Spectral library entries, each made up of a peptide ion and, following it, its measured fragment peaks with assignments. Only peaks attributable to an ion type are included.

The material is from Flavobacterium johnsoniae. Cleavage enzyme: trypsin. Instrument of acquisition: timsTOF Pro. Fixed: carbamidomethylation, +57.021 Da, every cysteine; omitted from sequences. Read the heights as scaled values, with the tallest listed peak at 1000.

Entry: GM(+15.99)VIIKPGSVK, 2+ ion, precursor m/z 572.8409
(205.068 | 93) b2
(242.113 | 100) int. PGS
(283.174 | 53) int. KPG
(304.132 | 141) b3
(372.224 | 41) y4-H2O
(389.222 | 131) a4
(417.215 | 204) b4
(469.284 | 46) y5-H2O
(470.813 | 345) y9 2+
(487.284 | 825) y5
(512.295 | 41) b5-H2O
(530.301 | 232) b5
(597.366 | 91) y6-H2O
(615.378 | 447) y6
(728.470 | 1000) y7
(738.425 | 47) b7-NH3
(823.546 | 48) y8-H2O
(841.549 | 567) y8
(940.619 | 276) y9
(998.561 | 44) b10
Confidence: 99%